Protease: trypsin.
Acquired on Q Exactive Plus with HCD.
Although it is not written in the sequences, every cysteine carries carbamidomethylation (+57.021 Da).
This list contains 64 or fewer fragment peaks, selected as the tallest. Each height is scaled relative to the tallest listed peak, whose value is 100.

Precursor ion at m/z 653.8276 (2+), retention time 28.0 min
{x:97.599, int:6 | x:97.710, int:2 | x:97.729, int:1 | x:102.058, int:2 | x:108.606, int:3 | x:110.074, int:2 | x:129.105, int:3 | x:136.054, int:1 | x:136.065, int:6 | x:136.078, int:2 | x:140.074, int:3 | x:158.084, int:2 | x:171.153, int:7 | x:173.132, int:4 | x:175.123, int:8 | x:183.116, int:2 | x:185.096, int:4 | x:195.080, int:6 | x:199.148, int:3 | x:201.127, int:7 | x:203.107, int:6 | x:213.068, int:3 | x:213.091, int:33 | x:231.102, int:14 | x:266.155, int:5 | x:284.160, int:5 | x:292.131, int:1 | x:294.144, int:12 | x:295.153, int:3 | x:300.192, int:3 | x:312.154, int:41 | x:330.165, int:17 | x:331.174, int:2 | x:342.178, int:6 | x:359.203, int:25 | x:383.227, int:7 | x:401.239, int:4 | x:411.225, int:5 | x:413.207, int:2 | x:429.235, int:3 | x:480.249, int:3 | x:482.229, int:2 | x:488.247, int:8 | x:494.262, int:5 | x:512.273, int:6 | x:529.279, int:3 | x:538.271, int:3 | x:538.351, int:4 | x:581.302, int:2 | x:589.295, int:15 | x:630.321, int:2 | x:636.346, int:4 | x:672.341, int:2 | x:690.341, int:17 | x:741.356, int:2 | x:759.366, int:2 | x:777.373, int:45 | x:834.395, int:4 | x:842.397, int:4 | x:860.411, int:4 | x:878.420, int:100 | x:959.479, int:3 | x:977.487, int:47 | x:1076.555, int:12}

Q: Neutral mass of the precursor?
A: Using (m/z − 1.00728) × 2, the mass is 1305.641 Da.

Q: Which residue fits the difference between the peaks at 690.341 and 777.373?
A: Difference 87.032, in line with serine (S) (residue mass 87.032).

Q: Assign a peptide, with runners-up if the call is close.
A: ETVVTSTTEPSR
ID confidence: 99%

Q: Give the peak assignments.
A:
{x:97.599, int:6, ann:? | x:97.710, int:2, ann:? | x:97.729, int:1, ann:? | x:102.058, int:2, ann:? | x:108.606, int:3, ann:? | x:110.074, int:2, ann:? | x:129.105, int:3, ann:? | x:136.054, int:1, ann:? | x:136.065, int:6, ann:? | x:136.078, int:2, ann:? | x:140.074, int:3, ann:? | x:158.084, int:2, ann:? | x:171.153, int:7, ann:? | x:173.132, int:4, ann:? | x:175.123, int:8, ann:? | x:183.116, int:2, ann:? | x:185.096, int:4, ann:? | x:195.080, int:6, ann:? | x:199.148, int:3, ann:? | x:201.127, int:7, ann:? | x:203.107, int:6, ann:? | x:213.068, int:3, ann:? | x:213.091, int:33, ann:? | x:231.102, int:14, ann:? | x:266.155, int:5, ann:? | x:284.160, int:5, ann:? | x:292.131, int:1, ann:? | x:294.144, int:12, ann:? | x:295.153, int:3, ann:? | x:300.192, int:3, ann:int TVV | x:312.154, int:41, ann:b3-H2O | x:330.165, int:17, ann:b3 | x:331.174, int:2, ann:? | x:342.178, int:6, ann:y3-NH3 | x:359.203, int:25, ann:y3 | x:383.227, int:7, ann:? | x:401.239, int:4, ann:a4 | x:411.225, int:5, ann:b4-H2O | x:413.207, int:2, ann:? | x:429.235, int:3, ann:b4 | x:480.249, int:3, ann:y9-H2O^2 | x:482.229, int:2, ann:? | x:488.247, int:8, ann:y4 | x:494.262, int:5, ann:? | x:512.273, int:6, ann:b5-H2O | x:529.279, int:3, ann:? | x:538.271, int:3, ann:? | x:538.351, int:4, ann:? | x:581.302, int:2, ann:? | x:589.295, int:15, ann:y5 | x:630.321, int:2, ann:? | x:636.346, int:4, ann:? | x:672.341, int:2, ann:? | x:690.341, int:17, ann:y6 | x:741.356, int:2, ann:? | x:759.366, int:2, ann:y7-H2O | x:777.373, int:45, ann:y7 | x:834.395, int:4, ann:? | x:842.397, int:4, ann:? | x:860.411, int:4, ann:y8-H2O | x:878.420, int:100, ann:y8 | x:959.479, int:3, ann:y9-H2O | x:977.487, int:47, ann:y9 | x:1076.555, int:12, ann:y10}

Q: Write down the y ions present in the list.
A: y3, y4, y5, y6, y7, y8, y9 and y10.

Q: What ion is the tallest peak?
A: The peak at m/z 878.420 belongs to y8, i.e. the last 8 residues (TSTTEPSR), charge 1+.